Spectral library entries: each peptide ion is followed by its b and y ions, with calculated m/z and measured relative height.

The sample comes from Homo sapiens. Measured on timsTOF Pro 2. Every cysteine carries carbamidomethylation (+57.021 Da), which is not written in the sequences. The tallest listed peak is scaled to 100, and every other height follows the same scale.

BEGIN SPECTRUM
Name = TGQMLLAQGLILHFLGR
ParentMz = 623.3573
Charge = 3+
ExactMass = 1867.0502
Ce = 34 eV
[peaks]
669.41 (100) y12++
577.35 (94) y10++
492.29 (74) y4
791.47 (66) y14++
629.35 (64) y5
1025.63 (56) y9
847.48 (52) b16++
287.14 (51) b3
612.86 (50) y11++
855.52 (48) y7
345.22 (47) y3
428.26 (41) y7++
513.32 (41) y9++
315.18 (39) y5++
725.95 (37) y13++
742.44 (35) y6
884.01 (35) y16++
968.60 (31) y8
855.50 (28) y15++
900.46 (27) b9
418.18 (25) b4
531.26 (25) b5
644.34 (25) b6
1126.63 (18) b11
1153.68 (18) y10
715.38 (15) b7
1013.54 (11) b10
1224.72 (4) y11
END SPECTRUM

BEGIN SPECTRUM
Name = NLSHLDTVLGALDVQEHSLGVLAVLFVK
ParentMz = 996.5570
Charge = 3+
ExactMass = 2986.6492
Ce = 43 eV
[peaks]
1100.07 (100) b21++
770.45 (93) y14++
965.49 (86) b18++
605.40 (80) y5
888.59 (75) y8
565.31 (66) b5
1050.54 (66) b20++
945.61 (64) y9
676.44 (62) y6
1022.03 (60) b19++
1154.67 (60) y22++
921.97 (59) b17++
452.23 (54) b4
789.52 (54) y7
993.54 (51) b9
1104.14 (50) y21++
781.38 (48) b7
1121.59 (47) b11
680.34 (46) b6
880.45 (33) b8
506.33 (29) y4
END SPECTRUM

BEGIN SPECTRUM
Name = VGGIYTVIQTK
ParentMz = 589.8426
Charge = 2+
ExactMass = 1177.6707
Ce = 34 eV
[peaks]
689.42 (100) y6
852.48 (79) y7
1079.61 (37) y10
1022.59 (29) y9
376.22 (28) y3
489.30 (25) y4
327.20 (18) b4
690.38 (13) b7
965.57 (11) y8
588.37 (11) y5
248.16 (10) y2
490.27 (8) b5
803.47 (7) b8
591.31 (6) b6
END SPECTRUM

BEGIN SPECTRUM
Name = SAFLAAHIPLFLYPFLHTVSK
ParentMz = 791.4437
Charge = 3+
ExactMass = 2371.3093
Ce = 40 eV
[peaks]
928.53 (100) y8
811.45 (81) b8
464.77 (54) y8++
571.32 (44) y5
561.30 (35) b6
684.40 (32) y6
698.36 (29) b7
641.37 (26) b12++
1091.59 (25) y9
1168.65 (23) b11
333.21 (21) y3
1021.58 (20) b10
584.83 (20) b11++
511.30 (19) b10++
831.47 (19) y7
781.44 (18) y13++
844.96 (17) b15++
546.30 (17) y9++
454.75 (17) b9++
406.23 (17) b8++
1070.09 (16) b19++
419.23 (16) b4
306.14 (16) b3
771.43 (15) b14++
1034.09 (14) y18++
1107.63 (14) y19++
490.27 (13) b5
1020.56 (12) b18++
1281.74 (12) b12
602.84 (12) y10++
1204.67 (11) y10
977.55 (10) y17++
676.37 (9) y11++
1351.74 (8) y11
1444.80 (8) b13
908.50 (6) b9
434.26 (5) y4
END SPECTRUM

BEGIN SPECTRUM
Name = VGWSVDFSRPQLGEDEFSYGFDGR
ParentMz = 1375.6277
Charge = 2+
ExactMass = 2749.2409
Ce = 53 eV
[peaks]
347.17 (100) y3
1077.46 (94) y9
551.26 (89) y5
1378.55 (82) y12
1192.49 (47) y10
END SPECTRUM

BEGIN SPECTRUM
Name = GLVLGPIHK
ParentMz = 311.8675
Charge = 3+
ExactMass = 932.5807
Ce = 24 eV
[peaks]
664.41 (100) y6
551.33 (70) y5
494.31 (64) y4
284.17 (50) y2
397.26 (10) y3
END SPECTRUM

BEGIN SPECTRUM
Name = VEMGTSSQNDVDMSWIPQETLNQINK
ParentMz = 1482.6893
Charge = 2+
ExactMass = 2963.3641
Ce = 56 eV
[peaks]
374.24 (100) y3
502.30 (97) y4
1148.49 (95) b11
1297.71 (86) y11
616.34 (82) y5
1049.42 (81) b10
1184.63 (77) y10
830.47 (72) y7
934.39 (51) b9
1087.57 (51) y9
605.26 (49) b6
959.52 (49) y8
1667.67 (39) b15
1394.56 (29) b13
1263.52 (27) b12
END SPECTRUM

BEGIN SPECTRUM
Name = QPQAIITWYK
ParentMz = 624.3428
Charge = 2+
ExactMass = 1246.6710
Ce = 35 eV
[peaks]
710.39 (100) y5
823.47 (100) y6
894.51 (81) y7
597.30 (69) y4
496.26 (44) y3
1022.57 (39) y8
310.18 (34) y2
1119.62 (27) y9
538.30 (16) b5
END SPECTRUM

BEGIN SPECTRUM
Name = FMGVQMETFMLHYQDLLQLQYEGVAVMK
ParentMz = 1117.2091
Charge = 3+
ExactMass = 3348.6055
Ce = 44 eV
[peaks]
435.21 (100) b4
733.39 (98) y7
563.26 (96) b5
1491.82 (90) y13
1024.51 (85) y9
924.40 (82) b8
986.44 (72) b16++
872.39 (70) b14++
1373.64 (69) b22++
336.14 (67) b3
1265.66 (66) y11
1163.56 (64) b19++
689.87 (63) y12++
604.35 (59) y6
803.93 (58) y14++
694.31 (58) b6
1042.99 (58) b17++
279.12 (55) b2
1227.59 (54) b20++
1458.21 (53) y24++
547.33 (53) y5
1202.50 (53) b10
377.22 (50) y3
1394.18 (50) y23++
1451.68 (48) b24++
448.26 (45) y4
867.96 (45) y15++
1264.14 (43) y21++
929.90 (42) b15++
1137.60 (42) y10
1018.02 (41) y17++
1107.02 (41) b18++
633.33 (40) y11++
1606.85 (37) y14
823.35 (31) b7
1378.74 (28) y12
1536.74 (26) b26++
896.45 (16) y8
END SPECTRUM

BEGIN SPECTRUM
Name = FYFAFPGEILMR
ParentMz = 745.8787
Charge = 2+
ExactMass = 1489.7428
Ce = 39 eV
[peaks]
815.44 (100) y7
1033.55 (22) y9
962.51 (22) y8
311.14 (9) b2
1180.62 (9) y10
529.24 (8) b4
419.24 (8) y3
676.31 (7) b5
458.21 (7) b3
532.33 (6) y4
1343.68 (5) y11
718.39 (5) y6
773.37 (5) b6
661.37 (4) y5
306.16 (3) y2
END SPECTRUM

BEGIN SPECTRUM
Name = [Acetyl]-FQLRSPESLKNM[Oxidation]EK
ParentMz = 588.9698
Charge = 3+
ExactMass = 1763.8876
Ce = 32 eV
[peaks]
665.33 (100) y5
450.73 (76) b7++
333.17 (49) y5++
674.36 (31) b5
778.41 (30) y6
987.49 (29) b8
724.38 (23) y12++
865.44 (21) y7
431.23 (20) b3
1100.57 (17) b9
900.46 (12) b7
END SPECTRUM

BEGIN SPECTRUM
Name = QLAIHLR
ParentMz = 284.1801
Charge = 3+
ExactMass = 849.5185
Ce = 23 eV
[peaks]
538.35 (100) y4
213.13 (99) y3++
425.26 (93) y3
305.20 (76) y5++
288.20 (62) y2
242.15 (44) b2
609.38 (44) y5
426.27 (39) b4
END SPECTRUM

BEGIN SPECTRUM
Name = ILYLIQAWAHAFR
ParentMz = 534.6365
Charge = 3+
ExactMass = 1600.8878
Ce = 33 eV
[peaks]
787.40 (100) y6
858.44 (86) y7
601.32 (58) y5
530.28 (51) y4
301.16 (38) y5++
429.72 (37) y7++
688.37 (32) y11++
986.50 (31) y8
550.29 (28) y9++
393.22 (27) y3
493.75 (23) y8++
390.24 (23) b3
606.84 (22) y10++
616.41 (18) b5
1099.58 (18) y9
322.19 (18) y2
503.32 (17) b4
1212.66 (11) y10
END SPECTRUM

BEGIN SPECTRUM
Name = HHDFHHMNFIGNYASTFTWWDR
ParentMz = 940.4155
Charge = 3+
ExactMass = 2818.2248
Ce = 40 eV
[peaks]
939.43 (100) y15++
471.69 (96) b7++
528.71 (90) b8++
1341.59 (77) y21++
290.15 (74) y2
406.17 (73) b6++
825.85 (73) b13++
808.88 (70) y13++
602.25 (68) b9++
744.32 (68) b12++
1323.06 (66) b21++
1028.95 (63) b17++
1273.06 (62) y20++
861.37 (61) b14++
658.79 (58) b10++
662.30 (57) y4
1215.55 (57) y19++
476.23 (55) y3
752.34 (55) y12++
910.42 (55) y6
811.34 (52) b6
687.30 (48) b11++
955.41 (48) b16++
1098.50 (46) y8
1616.75 (43) y13
1011.47 (40) y7
1056.42 (38) b8
763.35 (34) y5
537.22 (33) b4
1332.60 (33) y10
942.38 (32) b7
1142.01 (28) y18++
1169.54 (26) y9
904.89 (18) b15++
1503.67 (17) y12
674.28 (16) b5
1073.48 (16) y17++
1446.64 (6) y11
END SPECTRUM